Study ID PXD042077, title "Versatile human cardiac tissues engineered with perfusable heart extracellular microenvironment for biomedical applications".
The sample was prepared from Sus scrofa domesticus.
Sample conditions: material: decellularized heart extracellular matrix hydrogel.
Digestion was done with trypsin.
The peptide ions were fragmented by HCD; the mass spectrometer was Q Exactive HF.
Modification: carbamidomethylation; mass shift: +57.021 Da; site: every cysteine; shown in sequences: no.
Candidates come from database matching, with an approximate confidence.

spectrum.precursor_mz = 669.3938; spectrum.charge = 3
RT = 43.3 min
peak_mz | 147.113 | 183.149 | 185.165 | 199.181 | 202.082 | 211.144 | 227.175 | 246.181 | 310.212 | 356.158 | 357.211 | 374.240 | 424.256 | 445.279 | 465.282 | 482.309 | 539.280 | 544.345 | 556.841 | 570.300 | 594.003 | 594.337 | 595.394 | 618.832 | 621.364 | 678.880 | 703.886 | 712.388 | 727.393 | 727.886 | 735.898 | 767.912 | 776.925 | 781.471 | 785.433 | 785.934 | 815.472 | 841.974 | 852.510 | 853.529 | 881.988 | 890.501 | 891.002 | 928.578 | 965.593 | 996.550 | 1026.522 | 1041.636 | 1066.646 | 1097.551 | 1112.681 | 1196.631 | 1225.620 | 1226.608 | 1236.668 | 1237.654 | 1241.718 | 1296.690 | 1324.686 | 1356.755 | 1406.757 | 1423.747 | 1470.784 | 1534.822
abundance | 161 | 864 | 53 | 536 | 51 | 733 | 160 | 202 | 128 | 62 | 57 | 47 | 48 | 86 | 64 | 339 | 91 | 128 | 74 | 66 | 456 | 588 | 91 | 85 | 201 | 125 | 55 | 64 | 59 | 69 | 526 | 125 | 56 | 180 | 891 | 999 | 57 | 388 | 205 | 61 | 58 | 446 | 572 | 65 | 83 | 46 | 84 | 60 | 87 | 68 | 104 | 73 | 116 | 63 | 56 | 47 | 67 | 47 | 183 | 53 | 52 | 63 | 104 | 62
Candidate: LLPLVNDEALIRDVAQVK
Conf.: secure
Modifications: none
Molecular formula: C90H156N24O27
Explained intensity: 63%
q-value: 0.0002
Neutral mass: 2005.160 Da
Residues the ladder does not order: R12-D13
Peak labels:
y1 147.113
a2 199.181
b2 227.175
y2 246.181
int(PLV) 310.212
y3-NH3 357.211
y3 374.240
int(PLVN) 424.256
y4 445.279
int(PLVND) 539.280
y5 544.345
y10^2 556.841
y16^3 594.003
y16^3 M+1 594.337
y11^2 621.364
y12^2 678.880
y13-NH3^2 727.393
y13^2 735.898
y14-NH3^2 776.925
y14^2 785.433
y14^2 M+1 785.934
y7 815.472
y15^2 841.974
y16-NH3^2 881.988
y16^2 890.501
y16^2 M+1 891.002
y9 1041.636
y10 1112.681
y11 1241.718
y12 1356.755
y13 1470.784
Probable co-eluting peptide: NSATLAWLPPLR, charge 2, m/z 669.88; its peaks: b2 202.082, y4 482.309, y5 595.394, y6 781.471, y7 852.510, y8 965.593, y9 1066.646